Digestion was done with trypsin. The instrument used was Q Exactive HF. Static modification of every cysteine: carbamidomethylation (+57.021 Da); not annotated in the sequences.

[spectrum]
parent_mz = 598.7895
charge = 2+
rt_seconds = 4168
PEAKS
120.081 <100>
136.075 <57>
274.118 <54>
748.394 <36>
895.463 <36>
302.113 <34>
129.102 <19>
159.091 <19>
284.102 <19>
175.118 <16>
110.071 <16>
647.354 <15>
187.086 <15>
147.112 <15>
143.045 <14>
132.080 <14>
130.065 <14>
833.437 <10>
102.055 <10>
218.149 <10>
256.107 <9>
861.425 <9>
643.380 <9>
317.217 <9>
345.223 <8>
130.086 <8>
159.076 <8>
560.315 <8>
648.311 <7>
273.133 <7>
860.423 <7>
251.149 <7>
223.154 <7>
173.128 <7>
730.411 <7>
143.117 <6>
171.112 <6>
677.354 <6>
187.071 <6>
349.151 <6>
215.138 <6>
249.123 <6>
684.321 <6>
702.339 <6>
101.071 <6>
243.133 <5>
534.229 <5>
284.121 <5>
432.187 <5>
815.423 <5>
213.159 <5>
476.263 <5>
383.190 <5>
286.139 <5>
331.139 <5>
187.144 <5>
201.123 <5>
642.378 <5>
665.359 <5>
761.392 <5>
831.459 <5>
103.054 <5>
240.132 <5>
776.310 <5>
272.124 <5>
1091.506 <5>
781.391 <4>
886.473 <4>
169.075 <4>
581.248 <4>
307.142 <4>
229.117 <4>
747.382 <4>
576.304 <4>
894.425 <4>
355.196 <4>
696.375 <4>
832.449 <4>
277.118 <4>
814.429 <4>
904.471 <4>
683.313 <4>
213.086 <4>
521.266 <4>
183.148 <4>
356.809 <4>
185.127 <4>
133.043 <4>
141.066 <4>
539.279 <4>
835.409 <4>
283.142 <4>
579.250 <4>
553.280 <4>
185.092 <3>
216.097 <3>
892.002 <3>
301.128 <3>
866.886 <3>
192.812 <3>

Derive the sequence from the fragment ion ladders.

The precursor m/z of 598.7895 at charge 2+ translates to a neutral mass of 1195.564 Da.

We read the y series from the C-terminus, starting from water plus a proton (19.018):
y1 147.112: +128.094 = K
y2 218.149: +71.037 = A
y3 317.217: +99.068 = V
y5 560.315: +243.098 = a gap consistent with D + Q, or E + N, or G + W
y6 647.354: +87.039 = S
y7 748.394: +101.040 = T
y8 895.463: +147.069 = F
Subtracting the last y ion from MH+: 301.11 = a gap consistent with D + W

What the steps support is <gap 301.11>FTS<gap 243.098>VAK; they leave the rest open.

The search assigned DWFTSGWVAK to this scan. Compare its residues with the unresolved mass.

Gap 301.11 -> DW (301.106)
Gap 243.098 -> GW (243.101)
Peptide mass: 1195.566 Da (calculated).

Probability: 99%
Peak labels:
147.112	y1
218.149	y2
317.217	y3
560.315	y5
647.354	y6
748.394	y7
895.463	y8
302.113	b2
129.102	y1-H2O
130.086	y1-NH3
201.123	y2-NH3
284.102	b2-H2O
274.118	a2
331.139	internal SGW
432.187	internal TSGW
120.081	imm(F)
159.091	imm(W)
Apparently also in the isolation window: RFDDIVNVADGIMVAR (3+), giving y1 175.118, y3 345.223, y4 476.263, b4 534.229, y7 761.392, b7 860.423